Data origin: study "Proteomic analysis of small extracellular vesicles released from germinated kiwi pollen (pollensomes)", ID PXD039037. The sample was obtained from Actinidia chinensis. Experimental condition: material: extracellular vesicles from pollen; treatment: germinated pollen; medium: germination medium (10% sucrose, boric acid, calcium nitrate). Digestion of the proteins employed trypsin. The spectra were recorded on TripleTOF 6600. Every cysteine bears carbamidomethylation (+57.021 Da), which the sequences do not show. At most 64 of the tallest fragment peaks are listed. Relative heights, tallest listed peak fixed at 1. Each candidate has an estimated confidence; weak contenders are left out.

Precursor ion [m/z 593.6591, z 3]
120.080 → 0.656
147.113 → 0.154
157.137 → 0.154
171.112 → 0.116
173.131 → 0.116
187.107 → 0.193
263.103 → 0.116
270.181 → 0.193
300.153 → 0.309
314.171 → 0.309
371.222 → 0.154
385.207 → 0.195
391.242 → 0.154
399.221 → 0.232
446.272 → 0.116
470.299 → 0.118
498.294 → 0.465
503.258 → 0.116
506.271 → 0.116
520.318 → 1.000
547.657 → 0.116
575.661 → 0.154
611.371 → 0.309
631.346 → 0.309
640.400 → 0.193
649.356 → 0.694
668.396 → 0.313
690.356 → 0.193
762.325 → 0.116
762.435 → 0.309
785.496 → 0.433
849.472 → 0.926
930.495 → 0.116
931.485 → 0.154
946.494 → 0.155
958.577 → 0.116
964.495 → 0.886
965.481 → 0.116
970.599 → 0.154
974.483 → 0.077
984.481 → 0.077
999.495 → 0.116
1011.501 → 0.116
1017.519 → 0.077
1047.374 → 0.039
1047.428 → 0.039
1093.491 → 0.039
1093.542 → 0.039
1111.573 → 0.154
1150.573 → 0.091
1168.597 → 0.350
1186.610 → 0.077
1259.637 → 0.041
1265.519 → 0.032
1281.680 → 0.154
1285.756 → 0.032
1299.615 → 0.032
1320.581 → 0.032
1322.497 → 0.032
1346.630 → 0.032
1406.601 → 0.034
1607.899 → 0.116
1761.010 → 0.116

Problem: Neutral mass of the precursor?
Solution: With 1.00728 as the proton mass, (m/z − 1.00728) × 3 = 1777.955 Da.

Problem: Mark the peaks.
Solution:
- y4+, 520.318
- y7+, 849.472
- y8+, 964.495
- y5+, 649.356
- imm(F), 120.080
- b5+, 498.294
- y10+, 1168.597
- b7+, 668.396
- b3+, 300.153
- internal DVV, 314.171
- b6+, 611.371
- y5-H2O+, 631.346
- y6+, 762.435
- b4+, 399.221
- internal ADVV, 385.207
- internal VLG, 270.181
- a7+, 640.400
- y8-H2O+, 946.494
- y1+, 147.113
- a2+, 157.137
- y9+, 1111.573
- y11+, 1281.680
- a5+, 470.299
- internal LG, 171.112
- internal FD, 263.103
- b9+, 930.495
- b10-H2O+, 999.495
- y10-H2O+, 1150.573
- b10+, 1017.519
- b12+, 1259.637
- y9-H2O+, 1093.542

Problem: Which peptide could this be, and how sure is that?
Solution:
1. LADVVLGFDSLEPYLK - 99%